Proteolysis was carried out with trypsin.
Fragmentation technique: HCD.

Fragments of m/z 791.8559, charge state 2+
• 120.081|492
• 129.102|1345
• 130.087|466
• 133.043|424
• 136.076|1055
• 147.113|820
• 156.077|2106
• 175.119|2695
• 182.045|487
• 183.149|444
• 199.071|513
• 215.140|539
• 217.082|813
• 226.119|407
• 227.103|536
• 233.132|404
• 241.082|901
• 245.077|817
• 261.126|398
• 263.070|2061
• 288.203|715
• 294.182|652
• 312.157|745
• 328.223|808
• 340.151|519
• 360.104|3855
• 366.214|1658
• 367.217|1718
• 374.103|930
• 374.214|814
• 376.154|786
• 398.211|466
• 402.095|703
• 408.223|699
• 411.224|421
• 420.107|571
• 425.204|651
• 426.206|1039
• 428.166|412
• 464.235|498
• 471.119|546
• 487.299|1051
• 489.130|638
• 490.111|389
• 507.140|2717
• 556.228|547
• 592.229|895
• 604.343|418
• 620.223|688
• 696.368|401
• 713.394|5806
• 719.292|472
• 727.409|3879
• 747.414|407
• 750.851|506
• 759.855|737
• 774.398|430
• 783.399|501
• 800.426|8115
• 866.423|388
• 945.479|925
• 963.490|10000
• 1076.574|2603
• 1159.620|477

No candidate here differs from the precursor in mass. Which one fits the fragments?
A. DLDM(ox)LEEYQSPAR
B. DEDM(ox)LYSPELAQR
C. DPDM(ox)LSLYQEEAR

DEDM(ox)LYSPELAQR (B).

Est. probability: 0.99
Fragment matches: 175.12 (y1), 374.21 (y3), 487.30 (y4), 713.39 (y6), 800.43 (y7), 963.49 (y8), 1076.57 (y9), 245.08 (b2), 360.10 (b3), 507.14 (b4), 620.22 (b5), 696.37 (y6-17), 783.40 (y7-17), 945.48 (y8-18), 489.13 (b4-18), 556.23 (b5-64), 719.29 (b6-64), 217.08 (a2), 592.23 (a5), 759.86 (parent-64^2+), 227.10 (internal PE), 233.13 (internal M(ox)L-28), 261.13 (internal M(ox)L), 263.07 (internal DM(ox)), 376.15 (internal DM(ox)L), 411.22 (internal PELA), 136.08 (Y immonium)